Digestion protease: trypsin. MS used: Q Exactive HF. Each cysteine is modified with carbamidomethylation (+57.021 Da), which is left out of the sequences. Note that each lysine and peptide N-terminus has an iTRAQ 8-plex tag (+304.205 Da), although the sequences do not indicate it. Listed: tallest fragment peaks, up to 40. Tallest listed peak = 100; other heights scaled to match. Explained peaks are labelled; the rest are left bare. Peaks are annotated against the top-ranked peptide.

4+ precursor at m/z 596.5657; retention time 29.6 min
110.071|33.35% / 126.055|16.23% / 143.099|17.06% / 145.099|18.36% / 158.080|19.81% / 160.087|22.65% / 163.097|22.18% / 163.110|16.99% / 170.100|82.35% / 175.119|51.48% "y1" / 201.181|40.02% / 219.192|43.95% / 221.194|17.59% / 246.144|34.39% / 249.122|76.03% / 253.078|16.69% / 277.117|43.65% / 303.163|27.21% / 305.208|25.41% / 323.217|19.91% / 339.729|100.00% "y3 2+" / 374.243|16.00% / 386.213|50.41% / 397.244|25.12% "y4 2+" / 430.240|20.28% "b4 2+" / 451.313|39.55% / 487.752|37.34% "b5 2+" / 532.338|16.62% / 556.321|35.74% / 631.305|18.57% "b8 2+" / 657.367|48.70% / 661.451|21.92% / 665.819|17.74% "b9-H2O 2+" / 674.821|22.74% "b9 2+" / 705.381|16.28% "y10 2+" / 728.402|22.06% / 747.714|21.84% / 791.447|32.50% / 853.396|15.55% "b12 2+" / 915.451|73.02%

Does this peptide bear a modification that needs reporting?
Yes. To be listed: deamidation on N12.

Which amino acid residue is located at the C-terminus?
Arginine, symbol R.

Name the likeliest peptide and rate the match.
RPWDDGTESLEN[+0.9840]AKR, probability 98%

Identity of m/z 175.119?
Peak at m/z 175.119, assigned y1: the last residue (R), charge 1+.

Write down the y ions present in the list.
y1, y3, y4 and y10.